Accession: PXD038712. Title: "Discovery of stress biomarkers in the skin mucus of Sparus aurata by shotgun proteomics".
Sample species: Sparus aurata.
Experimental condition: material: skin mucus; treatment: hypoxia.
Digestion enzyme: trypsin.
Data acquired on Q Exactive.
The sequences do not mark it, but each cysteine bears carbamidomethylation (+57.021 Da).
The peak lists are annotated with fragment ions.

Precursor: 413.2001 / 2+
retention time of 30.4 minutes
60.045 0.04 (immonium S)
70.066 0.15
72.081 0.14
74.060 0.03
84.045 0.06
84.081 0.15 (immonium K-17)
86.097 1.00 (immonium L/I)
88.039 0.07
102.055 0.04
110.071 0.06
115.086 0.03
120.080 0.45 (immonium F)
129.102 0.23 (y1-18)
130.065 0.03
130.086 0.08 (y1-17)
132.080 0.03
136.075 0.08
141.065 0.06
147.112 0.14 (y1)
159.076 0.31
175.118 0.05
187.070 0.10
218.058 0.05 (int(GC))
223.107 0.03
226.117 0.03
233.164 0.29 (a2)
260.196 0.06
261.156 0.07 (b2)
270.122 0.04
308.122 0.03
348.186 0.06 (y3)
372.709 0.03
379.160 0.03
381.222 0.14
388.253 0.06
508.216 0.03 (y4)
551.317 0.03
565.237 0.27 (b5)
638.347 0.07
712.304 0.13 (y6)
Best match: LFGCSNK
Conf.: 99%
Modified residues: only the fixed ones
Chemical formula: C35H56N10O11S
Precursor mass error: +0.7 ppm
Share of listed intensity explained: 62%
Backbone bonds with an ion: 6 of 6
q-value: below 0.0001
Source protein: Scinderin like b (scinlb, A0A671XT38)
Measured neutral mass: 824.386 Da
Order not shown by the fragments: none